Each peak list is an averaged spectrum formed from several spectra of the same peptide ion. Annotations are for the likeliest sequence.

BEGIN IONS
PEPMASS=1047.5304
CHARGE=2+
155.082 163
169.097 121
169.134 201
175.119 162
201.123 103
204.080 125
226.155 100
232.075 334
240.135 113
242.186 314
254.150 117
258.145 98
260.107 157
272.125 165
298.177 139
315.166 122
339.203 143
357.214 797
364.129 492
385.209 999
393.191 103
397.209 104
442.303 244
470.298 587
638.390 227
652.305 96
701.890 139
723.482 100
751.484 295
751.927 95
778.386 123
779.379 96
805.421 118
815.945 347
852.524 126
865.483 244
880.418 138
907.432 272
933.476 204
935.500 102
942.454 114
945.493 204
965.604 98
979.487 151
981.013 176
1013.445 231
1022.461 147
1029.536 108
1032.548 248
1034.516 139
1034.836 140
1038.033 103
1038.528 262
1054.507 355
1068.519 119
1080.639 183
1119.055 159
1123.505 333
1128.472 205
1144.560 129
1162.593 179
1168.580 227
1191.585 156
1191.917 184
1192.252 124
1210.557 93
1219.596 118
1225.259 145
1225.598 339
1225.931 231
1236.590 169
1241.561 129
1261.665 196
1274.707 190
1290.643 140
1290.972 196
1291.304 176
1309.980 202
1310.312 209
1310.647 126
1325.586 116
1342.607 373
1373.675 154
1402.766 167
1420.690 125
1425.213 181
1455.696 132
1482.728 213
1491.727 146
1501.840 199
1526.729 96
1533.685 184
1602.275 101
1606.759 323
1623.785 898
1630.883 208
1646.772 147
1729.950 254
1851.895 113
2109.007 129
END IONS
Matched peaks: b2+ at 242.19 | b3+ at 357.21 | b4+ at 470.30 | b6+ at 638.39 | b8+ at 852.52 | b9+ at 965.60 | b10+ at 1080.64 | b12+ at 1274.71 | b13+ at 1402.77 | b13++ at 701.89 | b14+ at 1501.84 | b15+ at 1630.88 | b15++ at 815.95 | b16+ at 1729.95 | b16++ at 865.48 | b17++ at 945.49 | b18++ at 981.01 | y12-H2O+ at 1325.59 | y15-H2O+ at 1606.76 | b3-H2O+ at 339.20 | a4+ at 442.30 | precursor-H2O++ at 1038.53 | int DLPA at 397.21
Top candidate: LKDLPAITLDGHQVEVC[Carbamidomethyl]AN[Deamidated]
Conf.: very strong
Not ruled out: none in contention
Formula: C90H148N24O31S
Theoretical neutral mass: 2093.0463 Da
Share of listed intensity explained: 28%
Bond coverage: 14 of 18
Protein: Phosphoenolpyruvate-protein phosphotransferase (ptsI, P08839)
Protein positions: 256-274
Order not shown by the fragments: L1-K2, P5-A6, I7-T8, G11-H12

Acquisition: Species of origin: Escherichia coli. The data were collected using HCD fragmentation.